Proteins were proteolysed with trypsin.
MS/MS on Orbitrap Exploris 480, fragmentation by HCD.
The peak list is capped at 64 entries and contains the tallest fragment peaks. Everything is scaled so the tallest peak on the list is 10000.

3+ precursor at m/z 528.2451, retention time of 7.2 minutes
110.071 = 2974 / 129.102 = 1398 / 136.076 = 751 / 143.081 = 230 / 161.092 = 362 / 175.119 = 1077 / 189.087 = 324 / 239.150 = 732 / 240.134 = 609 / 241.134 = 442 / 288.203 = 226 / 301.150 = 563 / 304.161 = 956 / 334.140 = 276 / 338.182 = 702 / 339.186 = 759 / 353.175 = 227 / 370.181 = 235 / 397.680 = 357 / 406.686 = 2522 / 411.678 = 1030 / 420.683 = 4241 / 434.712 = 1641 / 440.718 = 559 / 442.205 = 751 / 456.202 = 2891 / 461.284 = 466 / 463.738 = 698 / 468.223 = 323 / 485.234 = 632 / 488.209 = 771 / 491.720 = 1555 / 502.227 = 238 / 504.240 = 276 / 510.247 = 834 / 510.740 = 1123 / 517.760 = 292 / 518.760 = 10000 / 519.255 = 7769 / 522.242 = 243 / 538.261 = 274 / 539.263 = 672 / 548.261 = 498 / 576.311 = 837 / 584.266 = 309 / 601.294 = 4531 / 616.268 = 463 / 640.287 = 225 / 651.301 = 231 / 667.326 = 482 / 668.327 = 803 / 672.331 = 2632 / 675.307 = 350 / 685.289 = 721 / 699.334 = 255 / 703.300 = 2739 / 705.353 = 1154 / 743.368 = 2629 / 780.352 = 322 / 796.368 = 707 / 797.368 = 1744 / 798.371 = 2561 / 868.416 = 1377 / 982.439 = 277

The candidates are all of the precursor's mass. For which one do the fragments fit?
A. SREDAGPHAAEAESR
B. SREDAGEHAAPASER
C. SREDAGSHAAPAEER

Pick C, SREDAGSHAAPAEER. A count of matched b and y ions gives 4 for A, 6 for B and 17 for C.

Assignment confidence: near certain, 99%
Fragment assignments: 601.29 = y5; 420.68 = b8++; 110.07 = H immonium; 456.20 = b9++; 703.30 = b7; 672.33 = y6; 743.37 = y7; 491.72 = b10++; 175.12 = y1; 411.68 = b8-H2O++; 304.16 = y2; 488.21 = b4; 685.29 = b7-H2O; 240.13 = internal AAP; 301.15 = y5++; 440.72 = y8++; 548.26 = y11++; 616.27 = b6; 675.31 = a7; 584.27 = y5-NH3; 982.44 = b10; 504.24 = y4; 522.24 = prec-H2O+++; 143.08 = internal AA; 640.29 = b13++
Looks chimeric with: STYEDKASR, 2+, precursor 528.75. Ions: 189.09 = b2; 461.28 = y4; 576.31 = y5; 705.35 = y6; 868.42 = y7